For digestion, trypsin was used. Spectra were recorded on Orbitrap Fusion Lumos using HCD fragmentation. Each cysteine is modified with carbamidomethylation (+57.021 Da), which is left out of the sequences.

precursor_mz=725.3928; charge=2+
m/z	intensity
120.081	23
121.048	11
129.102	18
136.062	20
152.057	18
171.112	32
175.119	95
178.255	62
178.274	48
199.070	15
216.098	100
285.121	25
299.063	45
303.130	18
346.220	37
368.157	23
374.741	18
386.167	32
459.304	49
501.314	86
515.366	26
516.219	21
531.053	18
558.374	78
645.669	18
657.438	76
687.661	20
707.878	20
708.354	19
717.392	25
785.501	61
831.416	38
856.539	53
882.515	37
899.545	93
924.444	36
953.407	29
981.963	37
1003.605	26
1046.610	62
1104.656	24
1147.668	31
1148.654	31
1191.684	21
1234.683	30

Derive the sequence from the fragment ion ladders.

The neutral mass calculated from the precursor m/z 725.3928 and charge 2+ is 1448.771 Da.

Series: y; read from: C-terminus; start: water plus a proton (19.018):
y1 175.119: +156.101 = R
y2 346.220: +171.101 = K(+43.01)
y3 459.304: +113.084 = L/I
y4 558.374: +99.070 = V
y5 657.438: +99.064 = V
y6 785.501: +128.063 = Q
y7 899.545: +114.044 = N
y8 1046.610: +147.065 = F
y9 1147.668: +101.058 = T
y10 1234.683: +87.015 = S
Delta (MH+ - last y): 215.10 = a gap that fits N + T, or Q + S (order open)

b series, reading in from the N-terminus, initial value a proton (1.007):
b2 216.098: +215.091 = a gap that fits N + T, or Q + S (order open)
b3 303.130: +87.032 = S

So far the sequence reads [gap 215.091]STFNQVVLK(+43.01)R, with masses in place of the unread parts. Mass does not tell L from I, so L stands for either.

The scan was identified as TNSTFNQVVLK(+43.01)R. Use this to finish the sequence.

TN accounts for the 215.091 gap (calc. 215.091).
Calculated mass 1448.774 Da; observed 1448.771 Da.

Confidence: probable
Labelled peaks:
| m/z | ion |
|---|---|
| 175.12 | y1 |
| 346.22 | y2 |
| 459.30 | y3 |
| 558.37 | y4 |
| 657.44 | y5 |
| 785.50 | y6 |
| 899.55 | y7 |
| 1046.61 | y8 |
| 1147.67 | y9 |
| 1234.68 | y10 |
| 216.10 | b2 |
| 303.13 | b3 |
| 882.52 | y7-NH3 |
| 199.07 | b2-NH3 |
| 285.12 | b3-H2O |
| 386.17 | b4-H2O |
| 120.08 | imm. F |